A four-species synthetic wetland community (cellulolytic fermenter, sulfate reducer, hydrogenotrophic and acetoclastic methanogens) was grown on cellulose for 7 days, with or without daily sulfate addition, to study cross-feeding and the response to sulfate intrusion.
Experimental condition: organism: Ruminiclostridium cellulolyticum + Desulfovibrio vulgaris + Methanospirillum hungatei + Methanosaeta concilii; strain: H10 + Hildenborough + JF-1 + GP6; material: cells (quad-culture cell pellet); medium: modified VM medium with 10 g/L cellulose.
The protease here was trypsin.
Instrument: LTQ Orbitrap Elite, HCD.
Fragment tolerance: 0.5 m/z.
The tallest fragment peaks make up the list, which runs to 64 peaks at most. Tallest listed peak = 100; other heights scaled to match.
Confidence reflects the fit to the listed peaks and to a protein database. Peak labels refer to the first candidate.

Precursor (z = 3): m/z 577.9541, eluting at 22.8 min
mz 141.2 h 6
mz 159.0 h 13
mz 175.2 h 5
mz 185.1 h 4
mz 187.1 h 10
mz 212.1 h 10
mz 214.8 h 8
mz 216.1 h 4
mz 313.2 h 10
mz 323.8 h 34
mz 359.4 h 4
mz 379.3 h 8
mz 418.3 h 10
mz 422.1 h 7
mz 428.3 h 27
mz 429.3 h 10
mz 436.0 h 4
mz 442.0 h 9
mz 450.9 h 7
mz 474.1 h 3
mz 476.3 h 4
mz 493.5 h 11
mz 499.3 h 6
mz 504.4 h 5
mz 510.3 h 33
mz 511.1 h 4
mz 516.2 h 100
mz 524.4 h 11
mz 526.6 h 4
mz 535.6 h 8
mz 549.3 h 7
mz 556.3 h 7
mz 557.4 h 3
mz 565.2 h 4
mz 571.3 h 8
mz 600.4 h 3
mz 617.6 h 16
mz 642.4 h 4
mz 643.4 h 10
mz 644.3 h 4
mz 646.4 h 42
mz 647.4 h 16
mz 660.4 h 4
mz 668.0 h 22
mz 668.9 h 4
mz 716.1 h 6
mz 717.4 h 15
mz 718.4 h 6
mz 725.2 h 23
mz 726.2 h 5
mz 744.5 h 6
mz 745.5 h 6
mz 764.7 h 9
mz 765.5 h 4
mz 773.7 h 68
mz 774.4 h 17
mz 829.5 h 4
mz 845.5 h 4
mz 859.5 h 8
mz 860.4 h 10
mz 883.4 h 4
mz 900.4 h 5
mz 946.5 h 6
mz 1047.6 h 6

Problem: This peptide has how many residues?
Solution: Residues: 16.

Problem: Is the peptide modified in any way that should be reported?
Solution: No, nothing to report.

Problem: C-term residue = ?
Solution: Arginine, i.e. R.

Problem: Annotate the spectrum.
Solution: 175.2: y1 | 418.3: y4 | 549.3: y5 | 646.4: y6 | 323.8: y6^2 | 717.4: y7 | 845.5: y8 | 946.5: y9 | 474.1: y9^2 | 1047.6: y10 | 524.4: y10^2 | 617.6: y11^2 | 668.0: y12^2 | 725.2: y13^2 | 773.7: y14^2 | 516.2: y14^3 | 187.1: b2 | 159.0: Imm-W | 647.4: y6 M+1 | 718.4: y7 M+1

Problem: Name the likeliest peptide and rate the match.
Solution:
#1 ADPNTWTTKAPMATAR, probability 99%